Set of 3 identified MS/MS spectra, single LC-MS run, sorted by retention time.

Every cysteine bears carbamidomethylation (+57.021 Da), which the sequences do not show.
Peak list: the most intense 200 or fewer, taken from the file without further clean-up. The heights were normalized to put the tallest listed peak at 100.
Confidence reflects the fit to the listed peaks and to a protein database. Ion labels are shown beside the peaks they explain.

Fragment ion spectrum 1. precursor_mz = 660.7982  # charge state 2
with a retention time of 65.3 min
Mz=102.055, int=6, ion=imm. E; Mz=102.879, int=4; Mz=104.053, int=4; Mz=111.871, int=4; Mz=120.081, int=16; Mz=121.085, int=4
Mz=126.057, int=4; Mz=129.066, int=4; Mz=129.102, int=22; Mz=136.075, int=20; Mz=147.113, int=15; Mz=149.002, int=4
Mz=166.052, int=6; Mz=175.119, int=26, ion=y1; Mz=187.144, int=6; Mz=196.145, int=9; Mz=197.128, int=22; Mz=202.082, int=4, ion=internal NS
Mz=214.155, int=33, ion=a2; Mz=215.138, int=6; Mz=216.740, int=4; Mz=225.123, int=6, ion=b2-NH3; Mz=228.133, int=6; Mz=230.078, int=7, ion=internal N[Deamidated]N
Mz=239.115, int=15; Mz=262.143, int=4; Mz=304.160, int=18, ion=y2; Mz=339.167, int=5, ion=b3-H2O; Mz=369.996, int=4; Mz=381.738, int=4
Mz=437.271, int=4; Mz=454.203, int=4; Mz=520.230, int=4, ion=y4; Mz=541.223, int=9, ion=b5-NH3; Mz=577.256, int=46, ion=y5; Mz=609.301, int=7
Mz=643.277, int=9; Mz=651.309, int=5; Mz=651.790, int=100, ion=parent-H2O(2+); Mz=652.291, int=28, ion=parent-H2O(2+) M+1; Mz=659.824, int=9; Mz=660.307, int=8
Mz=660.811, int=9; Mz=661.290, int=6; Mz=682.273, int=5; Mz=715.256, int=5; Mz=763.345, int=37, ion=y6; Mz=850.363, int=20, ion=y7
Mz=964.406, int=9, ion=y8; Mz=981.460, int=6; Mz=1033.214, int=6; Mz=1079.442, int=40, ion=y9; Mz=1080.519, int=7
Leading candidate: QIN[Deamidated]NSWGSEER (95%)

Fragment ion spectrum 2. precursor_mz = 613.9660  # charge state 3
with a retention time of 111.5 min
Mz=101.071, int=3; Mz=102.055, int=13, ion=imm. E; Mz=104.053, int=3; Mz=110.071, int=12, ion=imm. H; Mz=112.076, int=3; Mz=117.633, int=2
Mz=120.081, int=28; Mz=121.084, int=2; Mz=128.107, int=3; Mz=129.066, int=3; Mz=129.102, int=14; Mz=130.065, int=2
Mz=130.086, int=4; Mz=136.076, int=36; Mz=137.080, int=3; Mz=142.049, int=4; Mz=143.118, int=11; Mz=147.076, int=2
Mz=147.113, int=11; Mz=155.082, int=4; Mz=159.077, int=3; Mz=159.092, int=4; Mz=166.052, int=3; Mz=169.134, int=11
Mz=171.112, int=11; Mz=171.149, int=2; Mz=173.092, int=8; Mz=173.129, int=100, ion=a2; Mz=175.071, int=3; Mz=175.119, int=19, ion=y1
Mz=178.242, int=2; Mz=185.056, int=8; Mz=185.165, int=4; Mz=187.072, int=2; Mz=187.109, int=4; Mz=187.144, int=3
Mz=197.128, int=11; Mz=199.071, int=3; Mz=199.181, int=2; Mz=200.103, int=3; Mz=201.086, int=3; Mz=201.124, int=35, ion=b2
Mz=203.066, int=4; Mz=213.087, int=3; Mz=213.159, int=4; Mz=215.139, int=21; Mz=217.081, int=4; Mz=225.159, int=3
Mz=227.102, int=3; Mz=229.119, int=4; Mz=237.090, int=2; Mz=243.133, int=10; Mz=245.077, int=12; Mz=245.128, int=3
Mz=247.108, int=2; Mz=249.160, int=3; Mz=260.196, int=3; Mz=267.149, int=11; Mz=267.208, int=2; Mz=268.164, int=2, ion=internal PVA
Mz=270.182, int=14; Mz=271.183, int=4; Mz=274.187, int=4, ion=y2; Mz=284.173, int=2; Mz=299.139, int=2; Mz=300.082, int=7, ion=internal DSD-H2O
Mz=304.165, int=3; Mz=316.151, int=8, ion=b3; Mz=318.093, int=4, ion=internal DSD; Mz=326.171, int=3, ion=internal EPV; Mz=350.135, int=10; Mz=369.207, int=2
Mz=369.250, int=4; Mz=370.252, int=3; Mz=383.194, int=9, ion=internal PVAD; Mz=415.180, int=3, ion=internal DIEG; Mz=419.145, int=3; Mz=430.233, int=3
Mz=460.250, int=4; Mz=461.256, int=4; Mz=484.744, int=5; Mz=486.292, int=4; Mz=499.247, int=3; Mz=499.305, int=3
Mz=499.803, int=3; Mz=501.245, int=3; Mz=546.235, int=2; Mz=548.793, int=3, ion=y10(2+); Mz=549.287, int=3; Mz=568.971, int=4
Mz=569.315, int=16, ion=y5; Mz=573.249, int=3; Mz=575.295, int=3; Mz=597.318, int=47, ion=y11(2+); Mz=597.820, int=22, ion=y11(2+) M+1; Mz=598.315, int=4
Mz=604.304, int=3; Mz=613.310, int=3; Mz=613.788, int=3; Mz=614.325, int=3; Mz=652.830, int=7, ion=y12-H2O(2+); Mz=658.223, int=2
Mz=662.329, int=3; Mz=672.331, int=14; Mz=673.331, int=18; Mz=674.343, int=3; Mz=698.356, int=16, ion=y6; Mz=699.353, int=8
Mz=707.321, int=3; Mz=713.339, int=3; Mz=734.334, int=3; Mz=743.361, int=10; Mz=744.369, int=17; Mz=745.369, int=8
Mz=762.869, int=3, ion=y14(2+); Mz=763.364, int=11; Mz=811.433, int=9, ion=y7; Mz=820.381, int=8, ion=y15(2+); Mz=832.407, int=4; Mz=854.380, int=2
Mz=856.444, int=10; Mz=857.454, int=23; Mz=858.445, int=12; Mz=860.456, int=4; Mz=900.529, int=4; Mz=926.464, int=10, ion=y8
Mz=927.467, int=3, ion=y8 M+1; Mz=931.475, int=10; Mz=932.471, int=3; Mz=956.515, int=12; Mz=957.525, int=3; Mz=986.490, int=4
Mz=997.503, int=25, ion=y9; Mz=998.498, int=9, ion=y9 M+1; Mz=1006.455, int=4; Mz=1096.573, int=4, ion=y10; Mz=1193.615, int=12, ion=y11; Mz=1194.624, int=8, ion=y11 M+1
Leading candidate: SLDSDEPVADIEGHTVR (99%)
Probably mixed in: GLVVIAPDTSPR [z=2] - b2 171.112, b3 270.182, b4 369.250, y4 460.250, y6 672.331

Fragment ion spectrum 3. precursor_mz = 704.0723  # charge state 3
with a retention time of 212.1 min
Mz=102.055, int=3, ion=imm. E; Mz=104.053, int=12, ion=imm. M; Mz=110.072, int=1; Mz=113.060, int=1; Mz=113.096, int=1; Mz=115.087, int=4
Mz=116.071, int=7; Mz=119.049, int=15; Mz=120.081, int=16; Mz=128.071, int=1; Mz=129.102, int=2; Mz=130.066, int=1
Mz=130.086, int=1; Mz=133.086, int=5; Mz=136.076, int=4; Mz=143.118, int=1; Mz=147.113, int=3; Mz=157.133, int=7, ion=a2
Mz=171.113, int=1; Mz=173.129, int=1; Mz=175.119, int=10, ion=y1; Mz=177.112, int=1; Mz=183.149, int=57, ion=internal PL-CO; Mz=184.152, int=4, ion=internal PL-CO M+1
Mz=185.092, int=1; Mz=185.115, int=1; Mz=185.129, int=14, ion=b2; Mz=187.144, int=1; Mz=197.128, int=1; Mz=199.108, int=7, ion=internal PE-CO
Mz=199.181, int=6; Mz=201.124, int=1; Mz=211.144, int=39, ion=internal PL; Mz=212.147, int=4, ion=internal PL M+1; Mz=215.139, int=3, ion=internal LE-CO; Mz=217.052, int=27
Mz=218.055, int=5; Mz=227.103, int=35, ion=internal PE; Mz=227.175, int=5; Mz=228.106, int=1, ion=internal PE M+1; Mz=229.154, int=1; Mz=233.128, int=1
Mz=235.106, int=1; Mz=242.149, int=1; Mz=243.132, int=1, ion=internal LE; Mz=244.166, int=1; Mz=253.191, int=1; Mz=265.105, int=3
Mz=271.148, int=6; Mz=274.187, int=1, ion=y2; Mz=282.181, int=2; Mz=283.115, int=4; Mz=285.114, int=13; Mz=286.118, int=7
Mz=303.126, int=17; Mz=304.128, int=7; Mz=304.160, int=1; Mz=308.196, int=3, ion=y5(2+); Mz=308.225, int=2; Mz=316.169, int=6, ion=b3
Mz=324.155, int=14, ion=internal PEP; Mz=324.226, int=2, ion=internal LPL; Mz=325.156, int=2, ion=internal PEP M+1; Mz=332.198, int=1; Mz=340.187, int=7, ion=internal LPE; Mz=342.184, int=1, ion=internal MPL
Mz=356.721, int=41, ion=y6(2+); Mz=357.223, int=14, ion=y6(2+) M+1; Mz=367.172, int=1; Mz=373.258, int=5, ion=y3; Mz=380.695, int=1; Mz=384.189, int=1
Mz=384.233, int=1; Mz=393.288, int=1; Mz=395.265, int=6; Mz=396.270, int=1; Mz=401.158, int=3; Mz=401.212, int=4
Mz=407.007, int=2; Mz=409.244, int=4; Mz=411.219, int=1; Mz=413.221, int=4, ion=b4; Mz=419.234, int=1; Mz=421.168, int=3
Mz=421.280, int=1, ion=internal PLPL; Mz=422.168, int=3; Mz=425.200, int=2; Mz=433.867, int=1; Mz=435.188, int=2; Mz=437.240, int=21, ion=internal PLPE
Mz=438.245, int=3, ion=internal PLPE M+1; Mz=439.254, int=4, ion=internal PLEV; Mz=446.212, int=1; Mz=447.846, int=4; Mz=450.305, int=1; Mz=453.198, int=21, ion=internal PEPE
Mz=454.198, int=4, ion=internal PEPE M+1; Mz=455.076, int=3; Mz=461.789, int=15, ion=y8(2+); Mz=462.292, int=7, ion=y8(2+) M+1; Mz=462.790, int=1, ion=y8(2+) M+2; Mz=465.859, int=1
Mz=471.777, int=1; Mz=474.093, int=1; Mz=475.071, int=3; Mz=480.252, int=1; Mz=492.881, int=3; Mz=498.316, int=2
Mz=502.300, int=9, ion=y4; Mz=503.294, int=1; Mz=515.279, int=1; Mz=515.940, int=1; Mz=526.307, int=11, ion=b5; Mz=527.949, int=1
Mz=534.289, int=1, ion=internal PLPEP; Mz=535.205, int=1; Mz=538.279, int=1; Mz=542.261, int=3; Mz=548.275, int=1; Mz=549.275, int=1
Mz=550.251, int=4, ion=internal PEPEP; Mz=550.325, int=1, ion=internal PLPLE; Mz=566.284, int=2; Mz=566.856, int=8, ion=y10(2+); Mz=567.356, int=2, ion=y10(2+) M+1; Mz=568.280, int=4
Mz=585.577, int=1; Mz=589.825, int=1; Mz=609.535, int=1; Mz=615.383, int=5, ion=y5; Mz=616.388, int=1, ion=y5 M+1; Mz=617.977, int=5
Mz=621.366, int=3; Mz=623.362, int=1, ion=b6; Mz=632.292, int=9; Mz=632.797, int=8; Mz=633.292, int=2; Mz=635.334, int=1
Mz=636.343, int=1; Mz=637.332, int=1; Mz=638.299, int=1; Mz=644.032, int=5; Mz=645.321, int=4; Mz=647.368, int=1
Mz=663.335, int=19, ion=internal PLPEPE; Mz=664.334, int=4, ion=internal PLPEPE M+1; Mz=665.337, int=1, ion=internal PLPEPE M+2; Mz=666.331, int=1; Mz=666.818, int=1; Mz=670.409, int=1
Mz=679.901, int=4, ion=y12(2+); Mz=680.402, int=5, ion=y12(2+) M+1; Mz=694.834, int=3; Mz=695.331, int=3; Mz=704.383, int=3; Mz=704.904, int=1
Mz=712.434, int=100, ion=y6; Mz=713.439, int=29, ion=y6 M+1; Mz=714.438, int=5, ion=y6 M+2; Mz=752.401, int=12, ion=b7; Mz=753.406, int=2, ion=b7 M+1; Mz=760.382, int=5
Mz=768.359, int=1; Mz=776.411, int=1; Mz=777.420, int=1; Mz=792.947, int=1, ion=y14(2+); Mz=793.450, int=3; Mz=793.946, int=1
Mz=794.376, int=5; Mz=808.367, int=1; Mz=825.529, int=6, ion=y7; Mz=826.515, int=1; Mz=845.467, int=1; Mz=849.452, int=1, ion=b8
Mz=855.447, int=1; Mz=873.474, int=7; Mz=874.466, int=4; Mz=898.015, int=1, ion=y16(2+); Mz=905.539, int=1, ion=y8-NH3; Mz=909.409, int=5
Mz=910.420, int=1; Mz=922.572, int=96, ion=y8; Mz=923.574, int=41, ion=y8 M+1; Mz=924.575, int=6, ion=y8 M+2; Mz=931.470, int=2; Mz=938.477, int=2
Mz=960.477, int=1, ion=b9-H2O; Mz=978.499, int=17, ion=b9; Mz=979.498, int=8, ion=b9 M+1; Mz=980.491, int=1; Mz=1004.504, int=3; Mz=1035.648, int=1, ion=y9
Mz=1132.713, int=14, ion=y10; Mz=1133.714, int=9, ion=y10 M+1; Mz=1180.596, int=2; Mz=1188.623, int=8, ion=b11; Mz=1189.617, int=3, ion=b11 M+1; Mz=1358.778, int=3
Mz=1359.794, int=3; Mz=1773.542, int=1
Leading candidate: LAMPLPEPEPLPLPLEVVR (99%)

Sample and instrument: The sample was prepared from Homo sapiens. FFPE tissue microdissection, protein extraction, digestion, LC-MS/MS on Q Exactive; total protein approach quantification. Conditions of this sample: material: colorectal tissue, microdissected cells (FFPE); clinical group: cancer. Fragmented by HCD.